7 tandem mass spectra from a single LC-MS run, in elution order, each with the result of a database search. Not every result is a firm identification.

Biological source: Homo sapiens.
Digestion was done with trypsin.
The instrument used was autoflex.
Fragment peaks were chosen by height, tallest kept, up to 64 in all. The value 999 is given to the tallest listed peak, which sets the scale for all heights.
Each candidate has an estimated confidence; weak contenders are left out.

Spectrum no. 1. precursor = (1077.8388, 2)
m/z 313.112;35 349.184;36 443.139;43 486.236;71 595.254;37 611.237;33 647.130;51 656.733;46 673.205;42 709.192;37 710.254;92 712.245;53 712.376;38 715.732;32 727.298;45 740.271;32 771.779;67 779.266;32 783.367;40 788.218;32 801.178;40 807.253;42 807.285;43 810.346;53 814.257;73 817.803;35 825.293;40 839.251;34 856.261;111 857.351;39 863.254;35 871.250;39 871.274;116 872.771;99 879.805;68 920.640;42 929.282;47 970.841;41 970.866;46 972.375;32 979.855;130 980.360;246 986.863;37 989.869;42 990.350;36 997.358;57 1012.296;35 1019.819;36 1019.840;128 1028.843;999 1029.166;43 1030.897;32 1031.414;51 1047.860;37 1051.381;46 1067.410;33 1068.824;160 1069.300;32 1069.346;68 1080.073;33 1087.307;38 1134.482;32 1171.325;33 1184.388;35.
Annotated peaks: 349.18 y3 +SSR, 486.24 y4 +H, 710.25 y6 +S(ph)G, 825.29 y7 +D, 1069.35 y9 +DE, 1184.39 y10 +D, 779.27 y13^2 +EED, 856.26 b7, 727.30 y7-H3PO4, 807.29 y7-H2O, 871.27 y15-H3PO4^2, 1028.84 parent-H3PO4^2, 1068.82 parent-H2O^2
Sequence: SLDDS(ph)EEDDDEDS(ph)GHSSR
Match confidence: 45%
Lower-ranked matches: S(ph)LDDSEEDDDEDS(ph)GHSSR (35%); anything else (20%)
These differ only in where the modification sits.

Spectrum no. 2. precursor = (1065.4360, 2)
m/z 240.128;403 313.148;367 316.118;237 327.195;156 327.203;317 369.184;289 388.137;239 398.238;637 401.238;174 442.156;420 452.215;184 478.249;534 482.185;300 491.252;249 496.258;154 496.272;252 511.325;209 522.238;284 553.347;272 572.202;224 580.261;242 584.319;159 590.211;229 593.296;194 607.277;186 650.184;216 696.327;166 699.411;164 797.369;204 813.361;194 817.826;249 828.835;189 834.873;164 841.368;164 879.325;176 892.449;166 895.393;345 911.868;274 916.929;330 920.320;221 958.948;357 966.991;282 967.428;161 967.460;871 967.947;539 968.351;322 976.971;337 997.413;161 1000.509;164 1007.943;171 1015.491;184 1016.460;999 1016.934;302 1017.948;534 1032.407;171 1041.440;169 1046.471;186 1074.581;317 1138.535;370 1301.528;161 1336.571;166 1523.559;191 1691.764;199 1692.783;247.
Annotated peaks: 327.20 b3 +LVN, 398.24 b4 +A, 511.33 b5 +L, 1000.51 b10, 478.25 y4-H3PO4, 1032.41 y8-H3PO4, 817.83 b15-NH3^2, 1016.46 parent-H3PO4^2
Sequence: LVNALSEDTGHS(ph)SYPS(ph)HR
Match confidence: 45%
Lower-ranked matches: LVNALSEDTGHSS(ph)YPS(ph)HR (20%); LVNALSEDTGHSSY(ph)PS(ph)HR (5%); anything else (30%)
These differ only in where the modification sits.

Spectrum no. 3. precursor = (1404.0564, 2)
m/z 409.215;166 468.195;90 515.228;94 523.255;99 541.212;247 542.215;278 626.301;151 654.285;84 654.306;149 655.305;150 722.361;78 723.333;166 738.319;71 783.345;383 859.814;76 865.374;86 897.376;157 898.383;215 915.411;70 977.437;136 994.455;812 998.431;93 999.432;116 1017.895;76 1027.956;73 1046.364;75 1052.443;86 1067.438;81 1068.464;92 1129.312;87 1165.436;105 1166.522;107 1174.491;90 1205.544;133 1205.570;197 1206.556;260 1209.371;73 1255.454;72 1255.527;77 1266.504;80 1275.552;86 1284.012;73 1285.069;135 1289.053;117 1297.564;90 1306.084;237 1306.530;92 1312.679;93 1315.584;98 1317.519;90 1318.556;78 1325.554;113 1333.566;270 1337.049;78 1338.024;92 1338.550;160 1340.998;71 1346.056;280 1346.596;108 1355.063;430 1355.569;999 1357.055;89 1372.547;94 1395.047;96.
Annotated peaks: 409.22 y3 +SFR, 523.26 y4 +N, 723.33 y6 +AE, 994.46 y9 +PSS, 1205.54 y11 +PN, 1372.55 y12 +S(ph), 541.21 b5, 654.31 b6 +L, 783.35 b7 +E, 897.38 b8 +N, 998.43 b9 +T, 1165.44 b10 +S(ph), 977.44 y9-NH3, 1067.44 b10-H3PO4, 1166.52 b11-H3PO4, 626.30 a6, 1355.06 parent-H3PO4^2, 1395.05 parent-H2O^2, 999.43 b9 isotope, 1355.57 parent-H3PO4^2 isotope
Sequence: SVC(cam)GHLENTS(ph)VGNS(ph)PNPSSAENSFR
Match confidence: 95%

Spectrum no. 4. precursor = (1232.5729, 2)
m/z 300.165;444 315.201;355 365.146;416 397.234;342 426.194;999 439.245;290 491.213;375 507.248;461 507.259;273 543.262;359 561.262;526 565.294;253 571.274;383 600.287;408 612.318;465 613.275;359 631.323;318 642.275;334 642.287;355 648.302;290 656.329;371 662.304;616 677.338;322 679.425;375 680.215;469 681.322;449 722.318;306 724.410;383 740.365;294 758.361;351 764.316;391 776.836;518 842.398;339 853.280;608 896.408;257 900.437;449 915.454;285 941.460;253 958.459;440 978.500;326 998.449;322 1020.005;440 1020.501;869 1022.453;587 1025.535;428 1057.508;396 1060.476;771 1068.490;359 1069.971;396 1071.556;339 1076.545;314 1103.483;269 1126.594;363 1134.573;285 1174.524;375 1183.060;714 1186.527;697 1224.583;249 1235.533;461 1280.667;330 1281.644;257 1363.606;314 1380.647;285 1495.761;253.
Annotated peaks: 315.20 y3 +PAK, 1022.45 y9, 1068.49 y20^2, 724.41 b7, 958.46 b9 +M(ox)S, 1280.67 y13-H3PO4, 1495.76 y15-H3PO4
Sequence: LSQPGQLM(ox)SQPSTASNS(ph)LPEPAK
Match confidence: 65%
Lower-ranked matches: VSSFYAKGTYGLSC(cam)QRDPNTGR (10%); LSQPGQLM(ox)SQPSTAS(ph)NSLPEPAK (10%); anything else (15%)

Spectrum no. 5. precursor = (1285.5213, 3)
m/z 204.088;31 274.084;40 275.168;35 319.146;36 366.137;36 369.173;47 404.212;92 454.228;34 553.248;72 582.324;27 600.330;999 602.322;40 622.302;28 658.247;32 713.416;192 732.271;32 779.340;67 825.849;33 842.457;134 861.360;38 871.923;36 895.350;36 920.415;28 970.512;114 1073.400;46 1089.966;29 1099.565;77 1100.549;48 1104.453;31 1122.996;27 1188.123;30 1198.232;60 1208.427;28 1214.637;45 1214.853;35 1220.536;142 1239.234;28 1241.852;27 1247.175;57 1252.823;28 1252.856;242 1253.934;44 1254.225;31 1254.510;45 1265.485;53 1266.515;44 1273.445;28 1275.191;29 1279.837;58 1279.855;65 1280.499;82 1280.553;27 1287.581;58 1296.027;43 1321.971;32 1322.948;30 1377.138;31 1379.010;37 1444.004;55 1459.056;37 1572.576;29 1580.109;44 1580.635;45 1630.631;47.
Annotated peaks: 275.17 y2 +QK, 404.21 y3 +E, 600.33 y5 +PV, 713.42 y6 +I, 842.46 y7 +E, 970.51 y8 +Q, 1099.57 y9 +E, 553.25 b5, 779.34 b7 +PE, 1265.49 b11, 1073.40 b19^2, 1321.97 b23^2, 582.32 y5-H2O, 1089.97 y19-H3PO4^2, 895.35 b17-H3PO4^2, 1208.43 b22-H3PO4^2, 1252.86 parent-H3PO4^3, 1279.84 parent-NH3^3, 454.23 internal-PVEQ
Sequence: NGFPHPEPDC(cam)NPSEAAS(ph)EESNS(ph)EIEQEIPVEQK
Match confidence: 30%
Lower-ranked matches: NGFPHPEPDC(cam)NPS(ph)EAASEESNS(ph)EIEQEIPVEQK (20%); NGFPHPEPDC(cam)NPSEAAS(ph)EES(ph)NSEIEQEIPVEQK (15%); NGFPHPEPDC(cam)NPSEAASEES(ph)NS(ph)EIEQEIPVEQK (15%); anything else (20%)
These differ only in where the modification sits.

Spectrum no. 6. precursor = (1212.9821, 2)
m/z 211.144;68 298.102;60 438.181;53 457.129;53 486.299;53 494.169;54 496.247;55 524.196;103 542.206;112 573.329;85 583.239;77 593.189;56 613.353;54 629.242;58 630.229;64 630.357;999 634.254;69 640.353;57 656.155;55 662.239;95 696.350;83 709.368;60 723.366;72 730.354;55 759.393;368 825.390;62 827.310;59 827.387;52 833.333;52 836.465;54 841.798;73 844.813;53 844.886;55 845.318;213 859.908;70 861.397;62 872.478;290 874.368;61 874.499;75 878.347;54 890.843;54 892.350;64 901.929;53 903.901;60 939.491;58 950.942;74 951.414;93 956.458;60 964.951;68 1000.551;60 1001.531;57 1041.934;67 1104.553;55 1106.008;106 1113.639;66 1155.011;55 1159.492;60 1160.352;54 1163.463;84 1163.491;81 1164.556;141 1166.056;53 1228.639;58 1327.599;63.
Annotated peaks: 573.33 y5, 630.36 y6 +G, 759.39 y7 +E, 872.48 y8 +L, 1000.55 y9 +Q, 1113.64 y10 +L, 1228.64 y11 +D, 542.21 b5-H3PO4, 629.24 b6-H3PO4, 845.32 b8-H3PO4
Sequence: ELDDS(ph)SSESS(ph)DLQLEGPSTLR
Match confidence: 20%
Lower-ranked matches: ELDDSSS(ph)ESS(ph)DLQLEGPSTLR (15%); ELDDSS(ph)SESS(ph)DLQLEGPSTLR (15%); ELDDSSSES(ph)S(ph)DLQLEGPSTLR (15%); anything else (35%)
These differ only in where the modification sits.

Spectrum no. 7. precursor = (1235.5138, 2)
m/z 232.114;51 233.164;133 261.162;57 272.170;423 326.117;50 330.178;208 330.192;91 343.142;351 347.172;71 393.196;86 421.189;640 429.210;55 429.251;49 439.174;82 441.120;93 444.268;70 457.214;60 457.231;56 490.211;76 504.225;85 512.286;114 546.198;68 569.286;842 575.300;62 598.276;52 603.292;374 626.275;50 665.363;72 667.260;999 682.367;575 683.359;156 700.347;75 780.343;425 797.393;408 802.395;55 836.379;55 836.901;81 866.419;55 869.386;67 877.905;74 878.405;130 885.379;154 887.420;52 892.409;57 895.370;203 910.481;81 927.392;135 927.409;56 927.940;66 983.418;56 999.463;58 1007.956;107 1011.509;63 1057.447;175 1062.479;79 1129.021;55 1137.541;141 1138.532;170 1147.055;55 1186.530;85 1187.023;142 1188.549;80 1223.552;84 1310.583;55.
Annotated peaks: 272.17 y2 +PR, 439.17 y3 +S(ph), 667.26 y5 +PM, 780.34 y6 +L, 895.37 y7 +D, 1223.55 y10 +NTI, 1310.58 y11 +S, 885.38 y15^2, 261.16 b2 +FI, 421.19 b3 +C(cam), 569.29 y5-H3PO4, 682.37 y6-H3PO4, 797.39 y7-H3PO4, 910.48 y8-H3PO4, 1011.51 y9-H3PO4, 836.38 y15-H3PO4^2, 603.29 b5-H3PO4, 700.35 b6-H3PO4, 1062.48 b9-H3PO4, 233.16 a2, 393.20 a3, 1186.53 parent-H3PO4^2, 441.12 internal-C(cam)VT(ph), 1187.02 parent-H3PO4^2 isotope
Sequence: FIC(cam)VT(ph)PTTC(cam)SNTIDLPMS(ph)PR
Match confidence: 98%